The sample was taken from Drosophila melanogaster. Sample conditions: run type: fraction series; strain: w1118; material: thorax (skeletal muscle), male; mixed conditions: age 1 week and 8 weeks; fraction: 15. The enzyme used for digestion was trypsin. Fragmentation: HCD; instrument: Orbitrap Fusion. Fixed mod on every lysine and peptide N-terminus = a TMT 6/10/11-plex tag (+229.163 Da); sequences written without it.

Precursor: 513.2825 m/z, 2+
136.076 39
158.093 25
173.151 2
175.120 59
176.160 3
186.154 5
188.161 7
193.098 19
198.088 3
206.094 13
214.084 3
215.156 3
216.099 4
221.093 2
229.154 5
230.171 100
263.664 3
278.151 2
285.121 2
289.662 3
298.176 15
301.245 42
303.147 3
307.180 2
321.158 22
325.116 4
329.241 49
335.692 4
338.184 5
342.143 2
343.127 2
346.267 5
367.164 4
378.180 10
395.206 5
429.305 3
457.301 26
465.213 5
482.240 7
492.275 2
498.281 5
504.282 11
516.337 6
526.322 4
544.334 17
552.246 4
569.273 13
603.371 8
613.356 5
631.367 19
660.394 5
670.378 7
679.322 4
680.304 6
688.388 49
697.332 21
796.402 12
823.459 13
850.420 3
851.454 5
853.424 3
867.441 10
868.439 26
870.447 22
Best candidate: VQSSGYR
Estimated probability: 0.99
Alternative assignments: none found
PTMs: only the fixed ones
Calculated mass: 1024.5504 Da
Error: -0.0 ppm
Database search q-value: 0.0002
Residues the ladder does not order: none
Peaks accounted for: y1 (175.120), y2 (338.184), y3 (395.206), y4 (482.240), y5 (569.273), y6 (697.332), b1 (329.241), b2 (457.301), b3 (544.334), b4 (631.367), b5 (688.388), b6 (851.454), y1-17 (158.093), y2-17 (321.158), y3-17 (378.180), y4-17 (465.213), y5-17 (552.246), y6-18 (679.322), y6-17 (680.304), b3-18 (526.322), b4-18 (613.356), b5-18 (670.378), a1 (301.245), a2 (429.305), a3 (516.337), a4 (603.371), a5 (660.394), a6 (823.459), precursor-18^2+ (504.282), GY-28 internal (193.098), QS-18 internal (198.088), QS internal (216.099), GY internal (221.093), imm(Y) (136.076), intact tag (230.171)